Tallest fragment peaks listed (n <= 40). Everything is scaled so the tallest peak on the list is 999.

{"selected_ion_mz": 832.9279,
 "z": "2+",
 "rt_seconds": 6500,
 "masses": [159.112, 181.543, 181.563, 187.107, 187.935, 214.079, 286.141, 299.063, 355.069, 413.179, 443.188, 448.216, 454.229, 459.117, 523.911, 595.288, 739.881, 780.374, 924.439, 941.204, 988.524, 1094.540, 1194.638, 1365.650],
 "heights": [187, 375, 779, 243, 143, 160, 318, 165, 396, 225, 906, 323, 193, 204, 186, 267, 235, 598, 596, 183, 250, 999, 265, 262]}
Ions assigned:
- 1094.54: y10
- 924.44: y8
- 448.22: y4
- 286.14: internal LGD
- 595.29: y5
- 1365.65: y13
- 187.11: b2
- 739.88: y14²⁺
- 454.23: b5-H2O
- 159.11: a2
Best candidate: SVLGDVGITEVFSDRA - fairly high, 90%
Modifications: none; Molecular formula: C72H117N19O26; Calculated mass: 1663.8417 Da; Precursor error: -0.3 ppm; Intensity explained: 43%; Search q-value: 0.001; From protein: Alpha-1-antiproteinase (SERPINA1, P34955); Location: 323-338; Precursor neutral mass: 1663.841 Da; Peptide ends: one end was not made by the enzyme

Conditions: This one is from Mus musculus. Sample conditions: strain: immortalized bone-marrow-derived macrophages (iBMDM); material: cells; genotype: AOAH knockout; treatment: Pam3CSK4 priming then transfected Kdo2-lipid A (double stimulation); time: 6 h priming then 24 h transfection. Digested with trypsin. The spectra come from LTQ Orbitrap Elite, and fragmentation was by HCD.